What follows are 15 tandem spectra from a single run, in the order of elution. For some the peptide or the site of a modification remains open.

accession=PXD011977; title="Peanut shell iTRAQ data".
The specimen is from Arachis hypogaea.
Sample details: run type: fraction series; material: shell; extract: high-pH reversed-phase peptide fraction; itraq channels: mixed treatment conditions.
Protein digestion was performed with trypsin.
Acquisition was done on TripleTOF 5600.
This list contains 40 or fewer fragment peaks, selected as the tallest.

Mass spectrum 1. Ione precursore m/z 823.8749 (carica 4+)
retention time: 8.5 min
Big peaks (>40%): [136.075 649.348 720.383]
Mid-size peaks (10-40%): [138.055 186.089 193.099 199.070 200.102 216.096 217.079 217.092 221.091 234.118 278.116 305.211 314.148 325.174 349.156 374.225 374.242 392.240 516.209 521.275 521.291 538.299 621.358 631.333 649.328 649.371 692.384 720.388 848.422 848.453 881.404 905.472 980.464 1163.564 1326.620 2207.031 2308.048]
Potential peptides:
1. (itraq8)-SEQAQGSGNYGTSQGAHGGQVGYGAGYGGAQS [0.90]
Precursor error: -0.5 ppm
Protein's organism: Arachis hypogaea
Peak labels:
136.075 imm. Y
186.089 int(QG)
193.099 int(YG-CO)
200.102 int(QA)
216.096 y2-H2O
217.079 y2-NH3
221.091 int(YG)
278.116 int(NY)
305.211 whole tag
314.148 int(GGAQ)
392.240 b1
521.291 b2
621.358 a3
631.333 b3-H2O
649.348 b3
720.383 b4
848.453 b5
905.472 b6
1163.564 b9
1326.620 b10
2207.031 b20

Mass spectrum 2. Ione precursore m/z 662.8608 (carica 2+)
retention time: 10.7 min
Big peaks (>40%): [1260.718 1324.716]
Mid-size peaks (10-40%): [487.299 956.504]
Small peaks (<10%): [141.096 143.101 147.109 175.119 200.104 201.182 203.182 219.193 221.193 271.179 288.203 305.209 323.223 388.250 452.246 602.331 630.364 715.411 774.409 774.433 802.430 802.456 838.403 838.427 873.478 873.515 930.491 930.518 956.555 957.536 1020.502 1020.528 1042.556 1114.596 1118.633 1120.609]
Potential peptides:
1. (itraq8)-M(ox)ASIDAQLR [0.99]
Precursor error: -4.0 ppm
Peak labels:
175.119 y1
271.179 y2-NH3
288.203 y2
452.246 b1
487.299 y4
602.331 y5
715.411 y6
774.433 b5-CH4SO
838.427 b5
873.478 y8
1020.502 b7-NH3
1324.716 precursor

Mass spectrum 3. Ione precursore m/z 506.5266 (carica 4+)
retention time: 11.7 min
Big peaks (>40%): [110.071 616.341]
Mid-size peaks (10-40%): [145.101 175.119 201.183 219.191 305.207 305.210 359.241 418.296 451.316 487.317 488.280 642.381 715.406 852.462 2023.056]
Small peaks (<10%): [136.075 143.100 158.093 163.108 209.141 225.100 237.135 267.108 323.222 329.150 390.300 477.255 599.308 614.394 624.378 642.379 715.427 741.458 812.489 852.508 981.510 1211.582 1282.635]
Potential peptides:
1. (itraq8)-LSHVATEEHVQEAIR [0.99]
Precursor error: -1.4 ppm
Peak labels:
110.071 imm. H
158.093 y1-NH3
175.119 y1
225.100 int(SH)
237.135 int(HV)
267.108 int(EH)
305.210 whole tag
359.241 y3
390.300 a1
418.296 b1
487.317 b2-H2O
488.280 y4
599.308 y5-NH3
614.394 a3
616.341 y5
624.378 b3-H2O
642.381 b3
715.406 y6
741.458 b4
812.489 b5
852.462 y7
981.510 y8
1211.582 y10
1282.635 y11

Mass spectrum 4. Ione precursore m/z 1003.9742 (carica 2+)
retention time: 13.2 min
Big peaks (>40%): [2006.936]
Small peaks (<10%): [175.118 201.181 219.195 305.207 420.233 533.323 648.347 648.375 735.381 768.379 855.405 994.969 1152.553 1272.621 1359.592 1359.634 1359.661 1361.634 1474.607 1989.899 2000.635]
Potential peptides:
1. (itraq8)-DLDSSGC(cam)LSSYNSAAR [0.90]
Precursor error: +1.0 ppm
Peak labels:
175.118 y1
420.233 b1
533.323 b2
648.347 b3
735.381 b4
768.379 y7
855.405 y8
994.969 precursor-H2O^2
1152.553 b8
1359.592 y13
1474.607 y14
2006.936 precursor

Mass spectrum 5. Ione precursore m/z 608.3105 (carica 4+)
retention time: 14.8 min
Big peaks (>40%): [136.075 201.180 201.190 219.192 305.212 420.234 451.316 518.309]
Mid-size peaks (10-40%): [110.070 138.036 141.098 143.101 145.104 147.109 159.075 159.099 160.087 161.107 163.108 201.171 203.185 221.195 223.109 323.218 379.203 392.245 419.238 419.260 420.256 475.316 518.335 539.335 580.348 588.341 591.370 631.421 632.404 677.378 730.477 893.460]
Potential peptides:
1. (itraq8)-DVSATDASFSGSYASAGTK(itraq8) [0.60]
Peak labels:
136.075 imm. Y
305.212 whole tag
392.245 a1
420.234 b1
451.316 y1
588.341 b3-H2O
591.370 y3-H2O
677.378 b4
893.460 b6

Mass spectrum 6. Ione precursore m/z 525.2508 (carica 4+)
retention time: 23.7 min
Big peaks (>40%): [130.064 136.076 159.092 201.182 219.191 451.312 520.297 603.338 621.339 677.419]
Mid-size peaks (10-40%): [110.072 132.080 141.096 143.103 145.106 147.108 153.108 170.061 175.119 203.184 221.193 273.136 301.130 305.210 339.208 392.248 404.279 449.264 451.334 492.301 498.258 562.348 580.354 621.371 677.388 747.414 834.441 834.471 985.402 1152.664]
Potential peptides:
1. (itraq8)-WSDGSYLEDQDHWR [0.50]
Peak labels:
110.072 imm. H
136.076 imm. Y
159.092 imm. W
175.119 y1
305.210 whole tag
498.258 y3
985.402 y7

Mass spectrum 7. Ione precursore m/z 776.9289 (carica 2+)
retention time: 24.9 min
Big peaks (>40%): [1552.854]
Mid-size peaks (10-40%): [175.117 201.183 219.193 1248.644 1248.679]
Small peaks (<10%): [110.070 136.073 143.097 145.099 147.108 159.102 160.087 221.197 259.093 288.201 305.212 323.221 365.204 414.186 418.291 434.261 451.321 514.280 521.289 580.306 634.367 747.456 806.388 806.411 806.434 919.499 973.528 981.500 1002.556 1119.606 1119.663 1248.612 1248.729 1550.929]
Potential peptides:
1. (itraq8)-ESIIPEYELR [0.99]
Precursor error: -1.2 ppm
Protein's organism: Arachis hypogaea
Peak labels:
136.073 imm. Y
175.117 y1
288.201 y2
305.212 whole tag
434.261 b1
521.289 b2
580.306 y4
634.367 b3
747.456 b4
806.411 y6
919.499 y7
1119.606 y9
1552.854 precursor

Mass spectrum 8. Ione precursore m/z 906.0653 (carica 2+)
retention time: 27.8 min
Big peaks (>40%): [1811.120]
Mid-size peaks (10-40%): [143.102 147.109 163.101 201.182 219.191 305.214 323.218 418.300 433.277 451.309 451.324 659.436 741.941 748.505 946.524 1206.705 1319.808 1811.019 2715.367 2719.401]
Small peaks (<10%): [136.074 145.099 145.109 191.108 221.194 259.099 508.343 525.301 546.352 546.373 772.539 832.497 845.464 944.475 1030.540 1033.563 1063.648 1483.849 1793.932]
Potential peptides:
1. (itraq8)-QILLQYPSIK(itraq8) [0.90]
Precursor error: -1.0 ppm
Peak labels:
136.074 imm. Y
305.214 whole tag
433.277 b1
451.324 y1
546.352 b2
659.436 b3
748.505 y4
772.539 b4
1063.648 b6

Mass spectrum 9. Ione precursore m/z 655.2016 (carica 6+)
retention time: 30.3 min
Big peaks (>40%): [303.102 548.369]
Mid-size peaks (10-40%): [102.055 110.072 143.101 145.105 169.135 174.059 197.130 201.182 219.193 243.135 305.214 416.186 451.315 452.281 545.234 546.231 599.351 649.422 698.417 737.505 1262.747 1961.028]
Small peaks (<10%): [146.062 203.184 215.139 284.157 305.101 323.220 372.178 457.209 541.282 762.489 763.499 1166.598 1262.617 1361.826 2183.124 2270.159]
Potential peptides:
1. (itraq8)-K(itraq8)PTPTEVVPVSPEDDQK(itraq8)IEEELQHLR [0.60]
Peak labels:
102.055 imm. E
110.072 imm. H
305.214 whole tag
737.505 b1
1166.598 y9
1262.747 b6
1361.826 b7
2183.124 y15
2270.159 y16

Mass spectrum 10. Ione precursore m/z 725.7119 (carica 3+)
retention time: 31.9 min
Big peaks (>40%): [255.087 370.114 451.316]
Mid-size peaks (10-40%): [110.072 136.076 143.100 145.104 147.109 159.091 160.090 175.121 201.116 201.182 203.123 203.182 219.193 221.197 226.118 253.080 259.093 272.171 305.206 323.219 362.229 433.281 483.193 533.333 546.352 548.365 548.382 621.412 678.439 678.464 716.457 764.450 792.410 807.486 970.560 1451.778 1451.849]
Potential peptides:
1. (itraq8)-DILQDM(ox)LFDPDTK(itraq8) [0.50]
2. (itraq8)-QIFHYDEDSGGGIK(itraq8) via the M+1 peak [0.10]
The fragments do not clearly separate these candidates.
Peak labels (first sequence):
451.316 y1
533.333 b2
764.450 y4

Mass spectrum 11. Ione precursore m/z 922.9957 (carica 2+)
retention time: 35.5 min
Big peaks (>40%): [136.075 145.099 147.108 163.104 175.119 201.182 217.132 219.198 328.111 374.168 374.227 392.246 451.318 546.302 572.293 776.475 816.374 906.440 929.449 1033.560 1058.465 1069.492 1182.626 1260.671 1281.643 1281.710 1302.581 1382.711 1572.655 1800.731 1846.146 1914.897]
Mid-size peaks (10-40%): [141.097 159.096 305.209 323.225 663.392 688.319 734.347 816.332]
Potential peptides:
1. (itraq8)-SATVLYEQAANAFR [0.99]
Precursor error: +1.8 ppm
Peak labels:
136.075 imm. Y
175.119 y1
305.209 whole tag
392.246 b1
663.392 b4
776.475 b5
906.440 y8
1069.492 y9
1281.643 y11
1382.711 y12

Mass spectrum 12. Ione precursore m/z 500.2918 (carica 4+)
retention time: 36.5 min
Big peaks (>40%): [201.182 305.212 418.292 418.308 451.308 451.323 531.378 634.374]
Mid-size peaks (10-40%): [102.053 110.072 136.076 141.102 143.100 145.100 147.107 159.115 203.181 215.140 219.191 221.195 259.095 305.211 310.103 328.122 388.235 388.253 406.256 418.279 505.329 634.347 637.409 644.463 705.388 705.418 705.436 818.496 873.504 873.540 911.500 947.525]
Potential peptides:
1. (itraq8)-TVEAIEESVVSVK(itraq8) [0.99]
Precursor error: -6.2 ppm
Protein's organism: Arachis hypogaea
Peak labels:
305.212 whole tag
406.256 b1
418.279 y5^2
451.323 y1
505.329 b2
634.374 b3
637.409 y3
705.418 b4
818.496 b5
947.525 b6

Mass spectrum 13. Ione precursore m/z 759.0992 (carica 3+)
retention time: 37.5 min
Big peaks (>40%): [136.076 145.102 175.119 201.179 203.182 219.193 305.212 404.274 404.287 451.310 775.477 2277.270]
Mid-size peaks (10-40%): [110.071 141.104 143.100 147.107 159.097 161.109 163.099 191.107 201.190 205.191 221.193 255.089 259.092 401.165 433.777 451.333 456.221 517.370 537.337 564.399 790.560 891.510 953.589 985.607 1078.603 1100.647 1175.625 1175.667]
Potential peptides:
1. (itraq8)-K(itraq8)ESFPTSDVLQIFR [0.90]
Precursor error: -3.3 ppm
Protein's organism: Arachis hypogaea
Peak labels:
175.119 y1
305.212 whole tag
433.777 b2^2
775.477 y6
953.589 b3
1078.603 y9
1100.647 b4
1175.625 y10

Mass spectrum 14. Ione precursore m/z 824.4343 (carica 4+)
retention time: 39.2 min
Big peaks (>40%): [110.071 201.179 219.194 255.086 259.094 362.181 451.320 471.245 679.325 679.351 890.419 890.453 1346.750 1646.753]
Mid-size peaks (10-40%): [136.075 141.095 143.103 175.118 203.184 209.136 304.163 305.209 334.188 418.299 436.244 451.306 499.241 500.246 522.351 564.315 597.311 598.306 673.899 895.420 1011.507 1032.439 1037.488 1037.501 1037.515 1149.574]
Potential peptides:
1. (itraq8)-MQDPNFLEEAQLIDVREPDEVAK(itraq8) [0.90]
Precursor error: +0.5 ppm
Peak labels:
451.320 y1
522.351 y2
564.315 b2
679.351 b3
890.419 b5
1037.501 b6
1346.750 y9

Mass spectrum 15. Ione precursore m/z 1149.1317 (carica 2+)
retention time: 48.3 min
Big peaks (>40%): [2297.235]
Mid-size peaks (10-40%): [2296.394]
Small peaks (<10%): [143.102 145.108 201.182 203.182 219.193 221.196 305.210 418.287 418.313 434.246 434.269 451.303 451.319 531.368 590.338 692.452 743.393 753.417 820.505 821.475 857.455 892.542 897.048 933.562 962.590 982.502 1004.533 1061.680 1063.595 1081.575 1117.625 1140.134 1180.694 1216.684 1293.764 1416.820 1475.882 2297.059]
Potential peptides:
1. (itraq8)-EGVYQTVVLFNPLEQTR [0.90]
Precursor error: +5.2 ppm
Peak labels:
590.338 b3
743.393 y6
753.417 b4
857.455 y7
982.502 b6
1004.533 y8
1081.575 b7
1140.134 precursor-H2O^2
1216.684 y10
2297.235 precursor